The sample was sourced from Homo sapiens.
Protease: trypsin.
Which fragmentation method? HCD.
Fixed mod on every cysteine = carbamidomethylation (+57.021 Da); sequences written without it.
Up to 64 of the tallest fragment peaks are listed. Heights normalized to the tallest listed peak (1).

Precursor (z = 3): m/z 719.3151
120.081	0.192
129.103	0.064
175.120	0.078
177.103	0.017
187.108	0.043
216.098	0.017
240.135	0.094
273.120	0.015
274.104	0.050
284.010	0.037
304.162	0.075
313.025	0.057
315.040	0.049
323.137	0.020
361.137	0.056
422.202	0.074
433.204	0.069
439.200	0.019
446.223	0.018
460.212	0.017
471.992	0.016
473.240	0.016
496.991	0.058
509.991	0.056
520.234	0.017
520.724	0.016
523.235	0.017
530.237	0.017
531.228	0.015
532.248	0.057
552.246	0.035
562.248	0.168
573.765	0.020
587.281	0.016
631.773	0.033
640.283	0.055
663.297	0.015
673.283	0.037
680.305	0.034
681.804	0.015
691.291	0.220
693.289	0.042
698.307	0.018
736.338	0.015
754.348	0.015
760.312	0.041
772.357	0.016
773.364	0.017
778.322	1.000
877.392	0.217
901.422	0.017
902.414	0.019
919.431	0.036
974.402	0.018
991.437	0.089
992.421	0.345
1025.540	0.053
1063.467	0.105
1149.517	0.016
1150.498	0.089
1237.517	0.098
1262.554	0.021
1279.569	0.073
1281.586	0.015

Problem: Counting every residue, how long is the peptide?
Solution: Residue count: 19.

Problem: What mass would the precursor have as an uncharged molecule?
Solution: Neutral mass = 3 × (m/z − 1.00728) = 2154.923 Da.

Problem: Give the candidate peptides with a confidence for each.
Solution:
1. EKNTNQGFSSAN(deam)VSEEEER: 0.90

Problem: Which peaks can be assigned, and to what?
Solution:
* 175.12 = y1
* 304.16 = y2
* 433.20 = y3
* 562.25 = y4
* 691.29 = y5
* 778.32 = y6
* 877.39 = y7
* 439.20 = y7++
* 992.42 = y8
* 1063.47 = y9
* 1150.50 = y10
* 1237.52 = y11
* 473.24 = b4
* 587.28 = b5
* 772.36 = b7
* 919.43 = b8
* 460.21 = b8++
* 1279.57 = b12
* 640.28 = b12++
* 673.28 = y5-H2O
* 760.31 = y6-H2O
* 974.40 = y8-H2O
* 240.14 = b2-H2O
* 698.31 = b6-NH3
* 754.35 = b7-H2O
* 901.42 = b8-H2O
* 902.41 = b8-NH3
* 573.77 = b11-H2O++
* 631.77 = b12-NH3++
* 187.11 = internal-VS
* 216.10 = internal-NT
* 274.10 = internal-SAN(deam)
* 361.14 = internal-SSAN(deam)
* 120.08 = imm. F